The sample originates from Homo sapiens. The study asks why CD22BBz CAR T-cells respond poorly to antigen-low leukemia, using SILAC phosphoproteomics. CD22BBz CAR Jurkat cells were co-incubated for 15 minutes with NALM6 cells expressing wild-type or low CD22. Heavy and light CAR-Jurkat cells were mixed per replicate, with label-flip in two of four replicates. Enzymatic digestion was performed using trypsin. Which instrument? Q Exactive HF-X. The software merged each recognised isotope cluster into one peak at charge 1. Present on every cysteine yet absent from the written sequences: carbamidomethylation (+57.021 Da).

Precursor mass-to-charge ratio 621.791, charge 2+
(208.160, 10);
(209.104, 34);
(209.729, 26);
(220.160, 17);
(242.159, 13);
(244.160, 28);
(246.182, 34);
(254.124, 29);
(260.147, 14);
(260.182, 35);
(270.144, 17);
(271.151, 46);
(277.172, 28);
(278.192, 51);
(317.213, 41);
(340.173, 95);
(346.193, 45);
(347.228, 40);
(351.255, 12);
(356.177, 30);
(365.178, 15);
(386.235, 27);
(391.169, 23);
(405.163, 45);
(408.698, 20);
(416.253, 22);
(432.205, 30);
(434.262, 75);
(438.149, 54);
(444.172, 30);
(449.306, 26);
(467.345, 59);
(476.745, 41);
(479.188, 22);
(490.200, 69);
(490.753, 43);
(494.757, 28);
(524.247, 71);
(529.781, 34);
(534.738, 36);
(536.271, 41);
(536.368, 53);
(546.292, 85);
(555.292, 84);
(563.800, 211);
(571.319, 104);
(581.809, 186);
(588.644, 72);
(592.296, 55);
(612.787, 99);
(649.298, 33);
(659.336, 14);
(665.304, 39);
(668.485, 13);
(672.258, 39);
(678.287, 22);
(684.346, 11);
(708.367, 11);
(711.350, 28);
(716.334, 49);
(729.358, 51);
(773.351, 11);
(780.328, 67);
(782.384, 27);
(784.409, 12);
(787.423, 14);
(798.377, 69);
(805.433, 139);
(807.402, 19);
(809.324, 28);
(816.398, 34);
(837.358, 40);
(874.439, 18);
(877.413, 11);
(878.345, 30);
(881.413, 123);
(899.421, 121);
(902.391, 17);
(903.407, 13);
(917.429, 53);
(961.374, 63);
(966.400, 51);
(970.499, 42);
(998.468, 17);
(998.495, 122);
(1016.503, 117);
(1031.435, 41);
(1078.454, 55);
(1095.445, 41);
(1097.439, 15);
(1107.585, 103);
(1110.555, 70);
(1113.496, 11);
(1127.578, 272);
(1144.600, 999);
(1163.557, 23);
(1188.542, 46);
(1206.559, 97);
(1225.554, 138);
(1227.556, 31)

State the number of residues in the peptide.
Number of residues: 10.

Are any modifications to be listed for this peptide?
Yes, namely phosphorylation on S3.

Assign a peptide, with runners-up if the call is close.
NRS[Phospho]PHHSTVK
Confidence: 0.99

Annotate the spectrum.
246.18 (y2), 347.23 (y3), 434.26 (y4), 571.32 (y5), 708.37 (y6), 805.43 (y7), 271.15 (b2), 438.15 (b3), 672.26 (b5), 809.32 (b6), 405.16 (b6++), 416.25 (y4-H2O), 787.42 (y7-H2O), 874.44 (y8-H3PO4), 254.12 (b2-NH3), 340.17 (b3-H3PO4), 711.35 (b6-H3PO4), 356.18 (b6-H3PO4++), 798.38 (b7-H3PO4), 878.35 (b7-H2O), 899.42 (b8-H3PO4), 490.20 (b8-H2O++), 998.50 (b9-H3PO4), 1078.45 (b9-H2O), 612.79 (precursor-H2O++)

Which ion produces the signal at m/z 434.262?
The ion at m/z 434.262 is y4, corresponding to the last 4 residues (STVK), charge 1+.

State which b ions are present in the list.
b2, b3, b5 and b6.